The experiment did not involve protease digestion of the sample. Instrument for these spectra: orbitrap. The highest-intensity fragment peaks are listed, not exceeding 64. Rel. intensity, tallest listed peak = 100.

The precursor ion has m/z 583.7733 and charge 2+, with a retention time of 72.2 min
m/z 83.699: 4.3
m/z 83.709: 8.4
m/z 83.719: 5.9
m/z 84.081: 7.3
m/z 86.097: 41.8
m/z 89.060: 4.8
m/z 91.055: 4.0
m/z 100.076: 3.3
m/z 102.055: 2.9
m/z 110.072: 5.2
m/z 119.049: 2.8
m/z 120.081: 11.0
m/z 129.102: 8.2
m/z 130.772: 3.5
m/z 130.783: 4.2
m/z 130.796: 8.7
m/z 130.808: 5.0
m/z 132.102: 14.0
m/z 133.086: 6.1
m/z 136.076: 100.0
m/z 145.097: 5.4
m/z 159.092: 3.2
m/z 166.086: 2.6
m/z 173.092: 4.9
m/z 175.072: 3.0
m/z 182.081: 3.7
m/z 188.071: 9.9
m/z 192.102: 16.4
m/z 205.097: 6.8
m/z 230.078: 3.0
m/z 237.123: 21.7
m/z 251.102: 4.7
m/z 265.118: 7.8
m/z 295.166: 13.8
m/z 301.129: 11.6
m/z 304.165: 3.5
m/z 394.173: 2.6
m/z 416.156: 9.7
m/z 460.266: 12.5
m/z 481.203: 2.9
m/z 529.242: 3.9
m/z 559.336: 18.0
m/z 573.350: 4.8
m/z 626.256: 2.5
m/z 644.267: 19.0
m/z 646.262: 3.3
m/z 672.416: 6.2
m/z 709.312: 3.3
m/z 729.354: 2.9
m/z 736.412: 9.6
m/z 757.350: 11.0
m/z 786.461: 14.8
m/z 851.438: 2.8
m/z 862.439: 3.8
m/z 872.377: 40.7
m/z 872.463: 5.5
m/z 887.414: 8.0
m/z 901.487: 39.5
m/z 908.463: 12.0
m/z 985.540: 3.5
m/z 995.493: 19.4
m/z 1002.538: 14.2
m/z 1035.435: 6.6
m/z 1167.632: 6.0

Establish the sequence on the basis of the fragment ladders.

Neutral precursor mass: 1165.532 Da, from m/z 583.7733 at charge 2+.

Take a proton (1.007) as the start and read the b series from the N-terminus:
b2 301.129: +300.122 = a gap, perhaps H + Y, or N + W
b3 416.156: +115.027 = D
b4 529.242: +113.086 = L/I
b5 644.267: +115.025 = D
b6 757.350: +113.083 = L/I
b7 872.377: +115.027 = D
b8 1035.435: +163.058 = Y
MH+ less water exceeds the last b ion by 113.09, corresponding to L/I

Putting the steps together: [gap 300.122]DLDLDYL. This is not a full sequence. Leu and Ile weigh the same, so both are written L.

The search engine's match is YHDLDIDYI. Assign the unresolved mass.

YH accounts for the 300.122 gap (calc. 300.122).
Its calculated mass is 1165.529 Da, and the precursor gives 1165.532.

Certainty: very strong
Peak labels: 86.097 = immonium L/I; 110.072 = immonium H; 132.102 = y1+; 136.076 = immonium Y; 295.166 = y2+; 301.129 = b2+; 416.156 = b3+; 481.203 = internal HDLD; 529.242 = b4+; 626.256 = b5-H2O+; 644.267 = b5+; 729.354 = a6+; 757.350 = b6+; 872.377 = b7+; 1035.435 = b8+
Further peaks fit a co-eluting peptide: YTDNLVRVW [z=2] - 205.097 = y1+; 265.118 = b2+; 304.165 = y2+; 460.266 = y3+; 559.336 = y4+; 672.416 = y5+; 786.461 = y6+; 862.439 = b7+; 901.487 = y7+; 1002.538 = y8+